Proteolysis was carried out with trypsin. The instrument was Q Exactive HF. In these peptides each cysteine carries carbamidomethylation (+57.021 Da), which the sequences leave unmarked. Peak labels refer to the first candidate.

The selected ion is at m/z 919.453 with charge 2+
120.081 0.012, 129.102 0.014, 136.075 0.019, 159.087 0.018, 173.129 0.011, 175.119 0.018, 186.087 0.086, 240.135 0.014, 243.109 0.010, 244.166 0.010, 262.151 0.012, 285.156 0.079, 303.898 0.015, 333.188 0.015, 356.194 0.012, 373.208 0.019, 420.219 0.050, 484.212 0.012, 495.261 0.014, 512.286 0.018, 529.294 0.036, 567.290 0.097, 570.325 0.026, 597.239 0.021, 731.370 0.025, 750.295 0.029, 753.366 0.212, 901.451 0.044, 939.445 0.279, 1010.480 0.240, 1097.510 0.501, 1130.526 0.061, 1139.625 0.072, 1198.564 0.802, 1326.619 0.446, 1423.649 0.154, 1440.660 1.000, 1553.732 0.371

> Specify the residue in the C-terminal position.
Arginine [R].

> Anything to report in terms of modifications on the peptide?
No modification to report.

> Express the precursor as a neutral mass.
It comes to 1836.891 Da, via (m/z − 1.00728) × 2.

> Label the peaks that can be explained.
mz,ion
175.119,y1 +R
262.151,y2 +S
333.188,y3 +A
420.219,y4 +S
567.290,y5 +F
753.366,y6 +W
939.445,y7 +W
1010.480,y8 +A
1097.510,y9 +S
1198.564,y10 +T
1326.619,y11 +Q
1440.660,y12 +N
186.087,b2 +GQ
285.156,b3 +V
512.286,b5 +LN
1423.649,y12-NH3
243.109,internal-NQ
356.194,internal-LNQ
120.081,imm(F)

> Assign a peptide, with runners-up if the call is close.
1. GQVLNQTSAWWFSASR: firm